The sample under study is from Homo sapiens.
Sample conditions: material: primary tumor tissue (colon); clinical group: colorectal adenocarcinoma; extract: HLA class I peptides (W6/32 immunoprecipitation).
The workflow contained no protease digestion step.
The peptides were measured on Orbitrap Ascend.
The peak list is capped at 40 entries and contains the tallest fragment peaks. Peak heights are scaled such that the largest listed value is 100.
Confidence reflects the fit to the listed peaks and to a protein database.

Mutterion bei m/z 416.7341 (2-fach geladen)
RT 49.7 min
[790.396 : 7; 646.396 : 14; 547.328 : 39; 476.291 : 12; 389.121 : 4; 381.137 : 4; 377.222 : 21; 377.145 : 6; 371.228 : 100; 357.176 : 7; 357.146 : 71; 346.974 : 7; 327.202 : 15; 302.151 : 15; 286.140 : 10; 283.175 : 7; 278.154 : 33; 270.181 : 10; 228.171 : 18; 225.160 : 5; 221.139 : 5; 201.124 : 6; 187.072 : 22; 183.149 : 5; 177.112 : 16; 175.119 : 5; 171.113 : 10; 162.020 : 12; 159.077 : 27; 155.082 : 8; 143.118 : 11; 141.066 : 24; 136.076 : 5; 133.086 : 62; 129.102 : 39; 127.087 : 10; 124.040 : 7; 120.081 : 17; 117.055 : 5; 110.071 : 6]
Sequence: GEVAVVKM
Estimated probability: 99%
PTMs: none; Monoisotopic mass: 831.4524 Da; Precursor error: +1.5 ppm; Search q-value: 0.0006; Protein: Serine/threonine-protein kinase MRCK beta (CDC42BPB, Q9Y5S2); Position in protein: 88-95; Protein's organism: Homo sapiens; Observed mass: 831.454 Da; Order not shown by the fragments: G1-E2, K7-M8
Fragment annotation:
- 278.154: y2+
- 377.222: y3+
- 476.291: y4+
- 547.328: y5+
- 646.396: y6+
- 187.072: b2+
- 286.140: b3+
- 357.176: b4+
- 159.077: a2+
- 270.181: int. VAV